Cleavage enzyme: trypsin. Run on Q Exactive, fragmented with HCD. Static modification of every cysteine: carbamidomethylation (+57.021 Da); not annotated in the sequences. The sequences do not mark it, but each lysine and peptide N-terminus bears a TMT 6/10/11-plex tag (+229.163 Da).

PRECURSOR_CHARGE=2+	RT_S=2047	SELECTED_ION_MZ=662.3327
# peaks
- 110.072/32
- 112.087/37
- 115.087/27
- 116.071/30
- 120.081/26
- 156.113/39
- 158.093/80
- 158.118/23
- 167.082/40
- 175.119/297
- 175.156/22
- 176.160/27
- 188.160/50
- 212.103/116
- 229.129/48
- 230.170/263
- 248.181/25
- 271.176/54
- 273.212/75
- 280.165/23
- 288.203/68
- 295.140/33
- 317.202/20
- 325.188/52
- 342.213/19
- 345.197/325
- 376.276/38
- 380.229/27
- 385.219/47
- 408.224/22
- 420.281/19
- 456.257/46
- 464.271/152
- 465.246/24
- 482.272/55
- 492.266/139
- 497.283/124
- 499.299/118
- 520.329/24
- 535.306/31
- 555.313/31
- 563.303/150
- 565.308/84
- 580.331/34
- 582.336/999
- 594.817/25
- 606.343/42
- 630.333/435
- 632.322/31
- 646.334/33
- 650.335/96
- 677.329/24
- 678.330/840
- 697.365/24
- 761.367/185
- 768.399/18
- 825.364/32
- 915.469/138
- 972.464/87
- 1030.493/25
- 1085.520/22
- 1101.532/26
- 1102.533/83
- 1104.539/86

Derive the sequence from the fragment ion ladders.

Converting the precursor at m/z 662.3327 (2+) to neutral mass gives 1322.651 Da.

Starting from water plus a proton (19.018), the y series reads from the C-terminus:
y1 175.119: +156.101 = R
y2 288.203: +113.084 = L/I
y4 499.299: +211.096 = possibly N + P (order not shown)
y5 646.334: +147.035 = M(+15.99)
y6 761.367: +115.033 = D
Mass difference, last y ion to MH+: 562.29 = possibly F + W, or M(+15.99) + W, after taking off the terminal +229.16 (order not shown)

Beginning at a proton (1.007), read the b ions from the N-terminus:
b1 345.197: +344.190 = D with the terminal +229.16
b2 492.266: +147.069 = F
b3 563.303: +71.037 = A
b4 678.330: +115.027 = D
b5 825.364: +147.034 = M(+15.99)

The steps fix DFADM[+15.9949][gap 211.096]LR, where a mass stands for residues that they leave open. I and L are not distinguished.

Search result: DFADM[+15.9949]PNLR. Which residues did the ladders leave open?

PN weighs 211.096, for the gap of 211.096.
Calculated mass 1322.649 Da; observed 1322.651 Da.

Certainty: 0.99
Marked peaks: 112.087 [Imm-R-NH3], 120.081 [Imm-F], 158.093 [y1-NH3], 175.119 [y1], 212.103 [internal PN], 230.170 [tag ion], 271.176 [y2-NH3], 288.203 [y2], 317.202 [a1], 325.188 [internal PNL], 345.197 [b1], 385.219 [y3-NH3], 464.271 [a2], 482.272 [y4-NH3], 492.266 [b2], 499.299 [y4], 535.306 [a3], 563.303 [b3], 582.336 [y5-CH4SO], 630.333 [prec-CH4SO(2+)], 646.334 [y5], 650.335 [a4], 678.330 [b4], 697.365 [y6-CH4SO], 761.367 [y6], 768.399 [y7-CH4SO], 825.364 [b5], 915.469 [y8-CH4SO], 972.464 [b7-CH4SO]